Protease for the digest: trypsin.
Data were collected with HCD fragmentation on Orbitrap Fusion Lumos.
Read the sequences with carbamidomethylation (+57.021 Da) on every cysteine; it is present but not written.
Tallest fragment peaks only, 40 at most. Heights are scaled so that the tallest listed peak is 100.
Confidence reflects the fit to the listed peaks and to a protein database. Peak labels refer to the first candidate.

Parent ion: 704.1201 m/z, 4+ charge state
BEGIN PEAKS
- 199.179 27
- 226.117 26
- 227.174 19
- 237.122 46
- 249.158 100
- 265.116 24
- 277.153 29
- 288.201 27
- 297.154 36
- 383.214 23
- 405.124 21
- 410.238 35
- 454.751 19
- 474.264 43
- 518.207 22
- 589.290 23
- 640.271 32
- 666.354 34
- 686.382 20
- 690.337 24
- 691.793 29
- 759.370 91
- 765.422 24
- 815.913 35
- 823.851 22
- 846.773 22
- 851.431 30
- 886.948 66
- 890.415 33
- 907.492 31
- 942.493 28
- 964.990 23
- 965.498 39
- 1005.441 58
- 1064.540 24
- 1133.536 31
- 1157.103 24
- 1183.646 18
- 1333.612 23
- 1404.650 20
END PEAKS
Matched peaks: 249.158 [a2] | 759.370 [y14^2] | 886.948 [y17^2] | 1005.441 [y9] | 474.264 [y4] | 965.498 [y19^2 iso1] | 297.154 [internal PQA] | 815.913 [y15^2] | 410.238 [internal IPQA] | 890.415 [y8] | 1133.536 [y10] | 851.431 [y16^2] | 277.153 [b2] | 942.493 [b9] | 199.179 [internal II-CO] | 288.201 [y2] | 226.117 [internal PQ] | 690.337 [y6] | 1064.540 [y21^2] | 1333.612 [y12] | 589.290 [y5] | 964.990 [y19^2] | 686.382 [b6] | 1404.650 [y13] | 227.174 [internal II] | 1183.646 [b12]
Match: YIPQAIAQGVAAIIAEAKDEATDGEIR
Posterior probability: 0.99
Mods: none
Measured neutral mass: 2812.451 Da
Stretches of unproven order: Y1-I2, P3-I6, A7-Q8, E16-A17, E20-A21, G24-E25, I26-R27